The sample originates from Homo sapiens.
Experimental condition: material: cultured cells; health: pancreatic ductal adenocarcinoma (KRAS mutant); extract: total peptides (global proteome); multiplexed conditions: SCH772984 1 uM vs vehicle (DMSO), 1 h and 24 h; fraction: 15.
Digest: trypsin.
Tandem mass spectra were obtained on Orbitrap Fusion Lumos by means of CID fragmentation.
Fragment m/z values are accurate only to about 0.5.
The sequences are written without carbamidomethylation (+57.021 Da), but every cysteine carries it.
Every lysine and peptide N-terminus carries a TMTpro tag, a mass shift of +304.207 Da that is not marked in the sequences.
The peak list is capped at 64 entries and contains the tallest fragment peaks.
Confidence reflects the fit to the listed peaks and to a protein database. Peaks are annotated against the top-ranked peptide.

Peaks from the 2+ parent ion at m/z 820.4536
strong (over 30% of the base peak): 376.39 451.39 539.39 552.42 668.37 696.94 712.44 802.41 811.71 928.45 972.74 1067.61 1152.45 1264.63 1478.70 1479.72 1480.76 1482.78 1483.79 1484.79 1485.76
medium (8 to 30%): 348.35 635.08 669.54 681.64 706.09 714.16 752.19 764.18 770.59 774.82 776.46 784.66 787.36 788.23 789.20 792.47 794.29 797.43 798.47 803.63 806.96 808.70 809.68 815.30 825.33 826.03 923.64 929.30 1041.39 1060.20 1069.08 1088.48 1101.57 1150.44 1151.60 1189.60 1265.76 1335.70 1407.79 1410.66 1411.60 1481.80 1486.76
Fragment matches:
451.39 y1
552.42 y2
712.44 y3
825.33 y4
972.74 y5
1101.57 y6
1264.63 y7
376.39 b1
539.39 b2
668.37 b3
815.30 b4
928.45 b5
1088.48 b6
1189.60 b7
797.43 b4-H2O
348.35 a1
811.71 precursor-H2O(2+)
669.54 b3+i
929.30 b5+i
1265.76 y7+i
Ranked matches:
* AYEFLCTK: near certain
Mods: only the fixed ones | Chemical formula: C63[13C]14H120N12[15N]4O20S | Explained intensity: 42% | Backbone bonds with an ion: 7 of 7 | Protein: DnaJ homolog subfamily C member 13 (DNAJC13, O75165) | Protein positions: 1349-1356 | Organism: Homo sapiens | Observed mass: 1638.893 Da | Residues the ladder does not order: none